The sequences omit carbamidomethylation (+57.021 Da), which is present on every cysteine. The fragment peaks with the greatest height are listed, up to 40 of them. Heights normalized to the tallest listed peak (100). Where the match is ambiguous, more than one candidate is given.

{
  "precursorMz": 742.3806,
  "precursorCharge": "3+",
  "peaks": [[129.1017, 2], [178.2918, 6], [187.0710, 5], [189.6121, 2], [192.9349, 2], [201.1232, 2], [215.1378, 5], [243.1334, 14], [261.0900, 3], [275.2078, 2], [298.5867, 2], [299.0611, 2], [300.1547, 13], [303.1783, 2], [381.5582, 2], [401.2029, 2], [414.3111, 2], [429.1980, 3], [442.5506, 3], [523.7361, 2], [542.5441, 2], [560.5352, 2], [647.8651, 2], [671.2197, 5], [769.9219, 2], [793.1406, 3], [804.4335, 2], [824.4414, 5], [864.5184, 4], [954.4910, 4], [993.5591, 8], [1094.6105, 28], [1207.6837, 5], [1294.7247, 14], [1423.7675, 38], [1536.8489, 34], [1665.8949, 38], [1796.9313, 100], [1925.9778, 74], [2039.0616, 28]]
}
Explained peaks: [(275.21, "y2 +KK"), (864.52, "y7"), (993.56, "y8 +E"), (1094.61, "y9 +T"), (1207.68, "y10 +L"), (1294.72, "y11 +S"), (647.87, "y11^2"), (1423.77, "y12 +E"), (1536.85, "y13 +I"), (1665.89, "y14 +Q(+0.98)"), (1796.93, "y15 +M"), (1925.98, "y16 +E"), (2039.06, "y17 +L"), (187.07, "b2 +AD"), (300.15, "b3 +L"), (429.20, "b4 +E"), (129.10, "y1-18"), (824.44, "y14-18^2"), (954.49, "y16-18^2"), (401.20, "a4"), (201.12, "SL internal"), (215.14, "LT internal"), (243.13, "LE internal"), (261.09, "EM internal")]
Possible identities:
* ADLEMQ(+0.98)IESLTEELAYLKK (confidence 0.90)
* ADLEMQIESLTEELAYLKK isolated at M+1 (confidence 0.05)
Mods: deamidation on Q6; Explained intensity: 91%; Bonds covered: 12 of 18; Protein's organism: Homo sapiens; Order not shown by the fragments: A1-D2, E13-L17

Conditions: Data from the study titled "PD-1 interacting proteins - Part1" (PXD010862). The sample comes from Mus musculus. The sample: material: CD4+ effector T cells; extract: Strep-Tactin affinity purification of PD-1 complexes. Protease used: trypsin. Run on Orbitrap Fusion Lumos. Where isotope peaks gave a fragment's charge, it was converted to its singly charged m/z.